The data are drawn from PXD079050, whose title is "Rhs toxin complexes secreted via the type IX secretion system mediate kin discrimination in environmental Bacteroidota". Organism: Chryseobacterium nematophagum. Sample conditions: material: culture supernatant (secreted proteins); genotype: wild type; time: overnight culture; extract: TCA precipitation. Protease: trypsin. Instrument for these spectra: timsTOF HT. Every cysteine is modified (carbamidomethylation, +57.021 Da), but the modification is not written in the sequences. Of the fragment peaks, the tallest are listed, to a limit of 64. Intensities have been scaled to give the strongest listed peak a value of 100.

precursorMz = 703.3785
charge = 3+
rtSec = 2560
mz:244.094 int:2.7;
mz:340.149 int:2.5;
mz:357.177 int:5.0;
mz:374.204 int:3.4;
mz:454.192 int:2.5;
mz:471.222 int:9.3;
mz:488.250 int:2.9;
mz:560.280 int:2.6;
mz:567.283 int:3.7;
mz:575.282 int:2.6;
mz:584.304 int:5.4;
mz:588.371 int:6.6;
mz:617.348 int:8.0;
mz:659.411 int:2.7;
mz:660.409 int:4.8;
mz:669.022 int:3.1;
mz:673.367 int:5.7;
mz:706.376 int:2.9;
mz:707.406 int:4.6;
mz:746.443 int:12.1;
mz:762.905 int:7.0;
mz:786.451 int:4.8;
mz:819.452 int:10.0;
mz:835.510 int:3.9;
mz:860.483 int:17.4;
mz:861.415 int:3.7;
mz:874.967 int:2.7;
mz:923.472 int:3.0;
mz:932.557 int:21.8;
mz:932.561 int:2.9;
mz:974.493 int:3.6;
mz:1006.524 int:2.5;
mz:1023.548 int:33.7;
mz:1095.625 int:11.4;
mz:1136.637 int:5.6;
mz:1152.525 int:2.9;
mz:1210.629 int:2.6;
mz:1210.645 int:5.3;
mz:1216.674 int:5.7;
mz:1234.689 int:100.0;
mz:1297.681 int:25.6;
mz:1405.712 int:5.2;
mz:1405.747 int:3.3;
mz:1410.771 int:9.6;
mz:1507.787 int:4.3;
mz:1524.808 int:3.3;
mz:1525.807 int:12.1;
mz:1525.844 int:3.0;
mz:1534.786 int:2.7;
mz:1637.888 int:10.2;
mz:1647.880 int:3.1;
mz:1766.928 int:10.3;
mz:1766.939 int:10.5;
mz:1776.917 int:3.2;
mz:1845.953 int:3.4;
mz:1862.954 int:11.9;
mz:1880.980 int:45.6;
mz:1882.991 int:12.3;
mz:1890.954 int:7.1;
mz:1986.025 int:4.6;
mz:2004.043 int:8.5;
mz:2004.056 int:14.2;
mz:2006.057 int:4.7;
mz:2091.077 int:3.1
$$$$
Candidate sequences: {"NINEINISDYPKGNYILK": "99%"}
Chemical formula: C95H150N24O30; Calculated monoisotopic mass: 2107.0950 Da; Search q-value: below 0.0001; Protein's organism: Chryseobacterium nematophagum; Measured neutral mass: 2107.114 Da
What each peak is: y6 at 707.406; y7 at 835.510; y8 at 932.557; y9 at 1095.625; y10 at 1210.645; y11 at 1297.681; y12 at 1410.771; y13 at 1524.808; y13++ at 762.905; y14 at 1637.888; y14++ at 819.452; y15 at 1766.928; y16 at 1880.980; b4 at 471.222; b5 at 584.304; y13-NH3 at 1507.787; y15-H2O++ at 874.967; y16-H2O at 1862.954; b4-NH3 at 454.192; b5-NH3 at 567.283; internal INE at 357.177; internal PKGNY at 560.280; internal PKGNYI at 673.367
Likely co-fragmented peptide: GIPIYNSAGSALIK, charge 2, m/z 702.40; its peaks: y6 at 588.371; y7 at 659.411; y8 at 746.443; y9 at 860.483; y10 at 1023.548; y11 at 1136.637